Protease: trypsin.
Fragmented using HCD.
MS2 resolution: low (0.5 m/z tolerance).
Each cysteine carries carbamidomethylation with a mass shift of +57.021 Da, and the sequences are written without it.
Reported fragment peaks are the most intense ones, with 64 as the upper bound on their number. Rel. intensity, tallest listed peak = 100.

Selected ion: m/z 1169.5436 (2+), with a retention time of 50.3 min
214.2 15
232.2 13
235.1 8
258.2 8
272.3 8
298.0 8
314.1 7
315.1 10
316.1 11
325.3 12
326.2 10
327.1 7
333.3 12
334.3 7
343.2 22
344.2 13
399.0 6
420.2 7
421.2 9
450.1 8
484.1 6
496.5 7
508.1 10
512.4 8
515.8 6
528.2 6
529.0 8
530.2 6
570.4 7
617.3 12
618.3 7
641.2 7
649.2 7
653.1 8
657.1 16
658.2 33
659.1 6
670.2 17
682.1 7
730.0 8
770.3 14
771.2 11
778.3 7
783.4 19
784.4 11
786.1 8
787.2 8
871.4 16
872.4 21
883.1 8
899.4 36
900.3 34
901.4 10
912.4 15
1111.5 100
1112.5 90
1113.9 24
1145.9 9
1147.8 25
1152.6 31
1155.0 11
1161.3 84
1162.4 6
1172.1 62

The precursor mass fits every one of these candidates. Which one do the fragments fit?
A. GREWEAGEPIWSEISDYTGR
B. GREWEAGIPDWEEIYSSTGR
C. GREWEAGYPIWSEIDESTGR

Selected: B, GREWEAGIPDWEEIYSSTGR. Ion matches (b and y): 8 for A, 15 for B and 8 for C.

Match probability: 99%
Interpreted peaks:
b2: 214.2
y2: 232.2
a3 or y3-18: 315.1
y3-17: 316.1
b3-18: 325.3
b3: 343.2
y4: 420.2
b5-17: 641.2
b5: 658.2
b5 iso1: 659.1
y6: 670.2
b13(2+): 778.3
y7: 783.4
y7 iso1: 784.4
a8: 871.4
b8: 899.4
y8: 912.4
b10: 1111.5